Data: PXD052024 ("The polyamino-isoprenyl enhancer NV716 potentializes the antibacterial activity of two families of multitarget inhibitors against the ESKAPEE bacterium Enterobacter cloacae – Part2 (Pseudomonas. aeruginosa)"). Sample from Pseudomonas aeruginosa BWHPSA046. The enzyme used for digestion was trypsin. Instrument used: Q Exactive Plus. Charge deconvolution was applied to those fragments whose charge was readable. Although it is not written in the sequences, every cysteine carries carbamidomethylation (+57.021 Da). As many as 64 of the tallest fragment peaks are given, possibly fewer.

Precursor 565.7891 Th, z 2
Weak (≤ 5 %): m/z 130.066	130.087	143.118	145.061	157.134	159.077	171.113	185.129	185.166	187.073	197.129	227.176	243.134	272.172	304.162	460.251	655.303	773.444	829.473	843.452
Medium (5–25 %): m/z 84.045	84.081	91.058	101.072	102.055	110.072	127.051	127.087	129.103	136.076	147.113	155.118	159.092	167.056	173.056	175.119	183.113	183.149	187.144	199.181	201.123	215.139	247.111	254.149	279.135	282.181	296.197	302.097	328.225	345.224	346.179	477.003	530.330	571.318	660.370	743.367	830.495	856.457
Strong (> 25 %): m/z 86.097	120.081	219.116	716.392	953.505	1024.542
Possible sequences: {"GDELGELLER": 0.99}
Modifications: none
Molecular formula: C47H79N13O19
Intensity explained: 29%
Bond coverage: 6 of 9
Observed mass: 1129.564 Da
Peaks accounted for: 175.12 y1 +R | 304.16 y2 +E | 530.33 y4 +LL | 716.39 y6 +GE | 829.47 y7 +L | 173.06 b2 +GD | 302.10 b3 +E | 145.06 a2 | 84.05 immonium E-H2O | 86.10 immonium L/I | 102.06 immonium E